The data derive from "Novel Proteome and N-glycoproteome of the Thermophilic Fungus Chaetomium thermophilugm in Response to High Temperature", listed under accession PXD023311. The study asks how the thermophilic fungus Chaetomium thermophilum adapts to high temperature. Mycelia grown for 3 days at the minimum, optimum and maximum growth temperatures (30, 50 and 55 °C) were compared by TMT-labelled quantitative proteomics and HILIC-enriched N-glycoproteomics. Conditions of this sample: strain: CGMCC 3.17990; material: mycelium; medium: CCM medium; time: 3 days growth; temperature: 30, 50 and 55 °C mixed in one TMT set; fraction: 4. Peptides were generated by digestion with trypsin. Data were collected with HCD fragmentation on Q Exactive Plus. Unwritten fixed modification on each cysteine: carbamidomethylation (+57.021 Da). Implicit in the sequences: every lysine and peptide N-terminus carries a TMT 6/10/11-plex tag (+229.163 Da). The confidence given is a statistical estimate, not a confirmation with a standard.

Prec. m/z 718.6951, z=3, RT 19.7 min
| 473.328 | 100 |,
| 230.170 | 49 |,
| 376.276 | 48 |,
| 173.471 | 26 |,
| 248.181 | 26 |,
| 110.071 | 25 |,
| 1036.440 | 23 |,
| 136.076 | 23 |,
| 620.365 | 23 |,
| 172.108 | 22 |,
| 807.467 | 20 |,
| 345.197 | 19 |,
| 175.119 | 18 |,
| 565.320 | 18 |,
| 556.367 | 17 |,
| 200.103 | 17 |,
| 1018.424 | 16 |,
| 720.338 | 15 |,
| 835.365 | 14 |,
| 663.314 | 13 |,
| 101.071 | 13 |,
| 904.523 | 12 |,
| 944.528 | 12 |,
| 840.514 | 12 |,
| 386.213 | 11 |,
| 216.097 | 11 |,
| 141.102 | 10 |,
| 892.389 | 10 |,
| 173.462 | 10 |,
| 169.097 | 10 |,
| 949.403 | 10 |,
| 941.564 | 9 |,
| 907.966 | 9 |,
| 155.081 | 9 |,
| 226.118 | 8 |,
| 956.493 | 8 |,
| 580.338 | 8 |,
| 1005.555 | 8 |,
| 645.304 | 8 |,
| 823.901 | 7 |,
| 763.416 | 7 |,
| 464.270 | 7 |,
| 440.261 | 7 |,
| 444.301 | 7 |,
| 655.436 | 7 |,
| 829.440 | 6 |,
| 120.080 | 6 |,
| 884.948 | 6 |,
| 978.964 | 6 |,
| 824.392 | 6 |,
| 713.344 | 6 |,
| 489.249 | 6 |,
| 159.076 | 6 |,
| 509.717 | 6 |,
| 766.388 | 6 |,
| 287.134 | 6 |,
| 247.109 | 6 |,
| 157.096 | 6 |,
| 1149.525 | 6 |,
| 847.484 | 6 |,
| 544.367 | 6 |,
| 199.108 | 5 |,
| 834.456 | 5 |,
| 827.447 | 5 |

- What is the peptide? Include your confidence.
  N(+0.98)GSSSGN(+0.98)GGSLTGGAVM(+15.99)PK [very high, 99%]

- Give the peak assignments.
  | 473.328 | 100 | [y2],
| 230.170 | 49 | [cleaved tag],
| 376.276 | 48 | [y1],
| 173.471 | 26 | [?],
| 248.181 | 26 | [?],
| 110.071 | 25 | [?],
| 1036.440 | 23 | [b10],
| 136.076 | 23 | [?],
| 620.365 | 23 | [y3],
| 172.108 | 22 | [?],
| 807.467 | 20 | [?],
| 345.197 | 19 | [b1],
| 175.119 | 18 | [?],
| 565.320 | 18 | [?],
| 556.367 | 17 | [y3-CH4SO],
| 200.103 | 17 | [?],
| 1018.424 | 16 | [b10-H2O],
| 720.338 | 15 | [b6],
| 835.365 | 14 | [b7],
| 663.314 | 13 | [b5],
| 101.071 | 13 | [?],
| 904.523 | 12 | [y7],
| 944.528 | 12 | [?],
| 840.514 | 12 | [y7-CH4SO],
| 386.213 | 11 | [?],
| 216.097 | 11 | [internal TGG],
| 141.102 | 10 | [?],
| 892.389 | 10 | [b8],
| 173.462 | 10 | [?],
| 169.097 | 10 | [?],
| 949.403 | 10 | [b9],
| 941.564 | 9 | [y8-CH4SO],
| 907.966 | 9 | [?],
| 155.081 | 9 | [?],
| 226.118 | 8 | [?],
| 956.493 | 8 | [?],
| 580.338 | 8 | [?],
| 1005.555 | 8 | [y8],
| 645.304 | 8 | [b5-H2O],
| 823.901 | 7 | [?],
| 763.416 | 7 | [?],
| 464.270 | 7 | [?],
| 440.261 | 7 | [?],
| 444.301 | 7 | [?],
| 655.436 | 7 | [y4-CH4SO],
| 829.440 | 6 | [?],
| 120.080 | 6 | [?],
| 884.948 | 6 | [?],
| 978.964 | 6 | [?],
| 824.392 | 6 | [?],
| 713.344 | 6 | [?],
| 489.249 | 6 | [b3],
| 159.076 | 6 | [?],
| 509.717 | 6 | [?],
| 766.388 | 6 | [?],
| 287.134 | 6 | [internal TGGA],
| 247.109 | 6 | [?],
| 157.096 | 6 | [?],
| 1149.525 | 6 | [b11],
| 847.484 | 6 | [y6],
| 544.367 | 6 | [?],
| 199.108 | 5 | [?],
| 834.456 | 5 | [?],
| 827.447 | 5 | [?]